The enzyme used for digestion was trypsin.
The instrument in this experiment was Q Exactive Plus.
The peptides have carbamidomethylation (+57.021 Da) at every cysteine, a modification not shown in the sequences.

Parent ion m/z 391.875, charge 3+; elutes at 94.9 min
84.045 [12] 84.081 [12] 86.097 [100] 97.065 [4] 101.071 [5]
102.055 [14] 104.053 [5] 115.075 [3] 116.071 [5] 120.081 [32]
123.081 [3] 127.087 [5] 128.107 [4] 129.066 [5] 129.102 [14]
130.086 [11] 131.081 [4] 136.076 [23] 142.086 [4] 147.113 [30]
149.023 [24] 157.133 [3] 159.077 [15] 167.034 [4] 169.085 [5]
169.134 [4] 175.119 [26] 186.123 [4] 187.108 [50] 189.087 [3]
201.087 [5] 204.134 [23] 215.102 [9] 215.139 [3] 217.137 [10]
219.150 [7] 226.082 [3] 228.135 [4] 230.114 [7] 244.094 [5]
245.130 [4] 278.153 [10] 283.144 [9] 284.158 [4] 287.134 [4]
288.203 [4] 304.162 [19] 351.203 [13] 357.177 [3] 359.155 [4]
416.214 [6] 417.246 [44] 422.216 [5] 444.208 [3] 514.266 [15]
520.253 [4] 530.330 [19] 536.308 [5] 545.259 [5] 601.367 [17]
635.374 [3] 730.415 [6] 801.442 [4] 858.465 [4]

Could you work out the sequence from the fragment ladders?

The 3+ precursor at m/z 391.875 corresponds to a neutral mass of 1172.603 Da.

y ladder, read from the C-terminal end, beginning with water plus a proton (19.018):
y1 175.119: +156.101 = R
y2 304.162: +129.043 = E
y3 417.246: +113.084 = L/I
y4 530.330: +113.084 = L/I
y5 601.367: +71.037 = A
y6 730.415: +129.048 = E
y7 801.442: +71.027 = A
y8 858.465: +57.023 = G
End of the y ladder to MH+: 315.15 = unidentified residues

b series, reading in from the N-terminus, initial value a proton (1.007):
b2 215.102: +214.095 = tentatively D + V, order unknown
b ion 444.208: +229.106 = tentatively Q + T, order unknown

Joining the ladders at b 215.102 and y 858.465: 101.05 = T

Sequence with mass gaps: [214.095 Da]TGAEALLER. Leu and Ile weigh the same, so both are written L.

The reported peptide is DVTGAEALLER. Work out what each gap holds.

DV accounts for the 214.095 gap (calc. 214.095).
Its calculated mass is 1172.604 Da, and the precursor gives 1172.603.

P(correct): 0.99
What each peak is:
84.045 imm. E-H2O
86.097 imm. L/I
101.071 internal-GA-CO
102.055 imm. E
129.066 internal-GA
131.081 internal-TG-CO
159.077 internal-TG
175.119 y(1)
187.108 a(2)
201.087 internal-AE
215.102 b(2)
230.114 internal-TGA
287.134 y(2)-NH3
304.162 y(2)
359.155 internal-TGAE
416.214 a(5)
417.246 y(3)
444.208 b(5)
530.330 y(4)
601.367 y(5)
730.415 y(6)
801.442 y(7)
858.465 y(8)